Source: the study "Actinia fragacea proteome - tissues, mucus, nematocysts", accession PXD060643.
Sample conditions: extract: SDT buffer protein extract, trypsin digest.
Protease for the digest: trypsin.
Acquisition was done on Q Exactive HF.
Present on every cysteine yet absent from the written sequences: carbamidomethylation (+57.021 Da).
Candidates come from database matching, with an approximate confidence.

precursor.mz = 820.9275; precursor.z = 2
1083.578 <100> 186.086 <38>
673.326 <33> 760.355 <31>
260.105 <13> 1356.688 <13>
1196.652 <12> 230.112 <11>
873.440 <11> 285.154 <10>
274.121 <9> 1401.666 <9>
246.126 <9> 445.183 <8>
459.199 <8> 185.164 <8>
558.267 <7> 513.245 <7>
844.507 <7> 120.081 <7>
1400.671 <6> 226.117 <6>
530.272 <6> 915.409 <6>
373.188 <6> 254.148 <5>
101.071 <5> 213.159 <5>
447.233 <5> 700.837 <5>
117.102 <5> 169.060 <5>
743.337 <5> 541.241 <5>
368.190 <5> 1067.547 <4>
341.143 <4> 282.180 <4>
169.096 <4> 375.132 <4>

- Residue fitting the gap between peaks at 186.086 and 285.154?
  The spacing of 99.068 matches valine (V), whose residue mass is 99.068.

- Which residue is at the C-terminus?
  K = lysine.

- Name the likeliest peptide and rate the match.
  GQVCLPIISPENWK, 0.99

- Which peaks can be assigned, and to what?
  101.071 is imm(Q); 169.060 is b2-NH3; 186.086 is b2; 246.126 is int CL-CO; 260.105 is int VC; 274.121 is int CL; 285.154 is b3; 341.143 is int PEN; 373.188 is int VCL; 445.183 is b4; 447.233 is y3; 530.272 is a5; 541.241 is b5-NH3; 558.267 is b5; 673.326 is y5; 743.337 is y6-NH3; 760.355 is y6; 873.440 is y7; 1083.578 is y9; 1196.652 is y10; 1356.688 is y11

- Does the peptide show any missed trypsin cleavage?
  No site was missed.

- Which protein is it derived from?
  E2 ubiquitin-conjugating enzyme (LOC116296149, A0A6P8I5F4, Actinia tenebrosa), residues 116 to 129.

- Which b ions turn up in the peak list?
  b2, b3, b4 and b5.

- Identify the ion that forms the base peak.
  That's y9 at m/z 1083.578, in other words the last 9 residues (PIISPENWK), charge 1+.